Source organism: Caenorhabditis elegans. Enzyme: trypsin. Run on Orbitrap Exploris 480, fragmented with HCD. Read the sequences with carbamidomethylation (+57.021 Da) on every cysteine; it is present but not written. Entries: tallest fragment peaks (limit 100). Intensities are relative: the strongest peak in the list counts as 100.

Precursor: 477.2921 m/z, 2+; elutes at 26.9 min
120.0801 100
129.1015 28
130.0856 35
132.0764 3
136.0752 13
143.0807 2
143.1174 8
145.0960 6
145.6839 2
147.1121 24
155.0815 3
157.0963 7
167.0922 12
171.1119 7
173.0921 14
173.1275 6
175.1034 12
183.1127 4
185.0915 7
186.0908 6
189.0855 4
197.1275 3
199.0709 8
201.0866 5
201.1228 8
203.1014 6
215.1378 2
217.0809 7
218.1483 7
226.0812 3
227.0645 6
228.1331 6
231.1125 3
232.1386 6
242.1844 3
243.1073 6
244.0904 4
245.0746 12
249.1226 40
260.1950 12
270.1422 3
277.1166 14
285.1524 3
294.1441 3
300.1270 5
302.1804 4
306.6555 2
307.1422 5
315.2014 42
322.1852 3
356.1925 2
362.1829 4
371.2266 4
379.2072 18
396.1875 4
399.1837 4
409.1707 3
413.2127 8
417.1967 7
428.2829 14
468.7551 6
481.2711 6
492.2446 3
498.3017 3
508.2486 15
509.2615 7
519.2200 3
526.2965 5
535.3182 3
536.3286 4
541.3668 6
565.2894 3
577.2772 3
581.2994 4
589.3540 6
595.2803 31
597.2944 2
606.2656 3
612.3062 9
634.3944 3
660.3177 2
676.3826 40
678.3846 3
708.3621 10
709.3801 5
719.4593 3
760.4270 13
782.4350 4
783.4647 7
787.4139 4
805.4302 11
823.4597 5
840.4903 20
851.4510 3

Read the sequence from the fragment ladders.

The neutral mass of the precursor (m/z 477.2921, 2+) is 952.570 Da.

Here is the y series, read from the C-terminus and starting from water plus a proton (19.018):
y1 147.1121: +128.0943 = K
y2 218.1483: +71.0362 = A
y3 315.2014: +97.0531 = P
y4 428.2829: +113.0815 = L/I
y5 541.3668: +113.0839 = L/I
y7 783.4647: +242.0979 = a gap that could be N + Q
y8 840.4903: +57.0256 = G
The whole peptide (MH+) lies 113.09 above the last y ion, matching L/I

From the N-terminus, the b series, with one proton (1.007) as its origin:
b2 171.1119: +170.1046 = a gap that could be A + V, or G + L/I
b3 285.1524: +114.0405 = N
b4 413.2127: +128.0603 = Q
b5 526.2965: +113.0838 = L/I

The matching sequence is LGNQILPAK, which has a calculated mass of 952.571 Da. Telling L from I takes more than these masses.

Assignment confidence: 99%
Peaks accounted for: 315.20 y3, 130.09 y1-NH3, 129.10 y1-H2O, 147.11 y1, 840.49 y8, 428.28 y4, 413.21 b4, 201.12 y2-NH3, 143.12 a2, 783.46 y7, 218.15 y2, 171.11 b2, 541.37 y5, 526.30 b5, 823.46 y8-NH3, 300.13 int(GNQ), 396.19 b4-NH3, 285.15 b3, 498.30 a5, 356.19 int(NQI)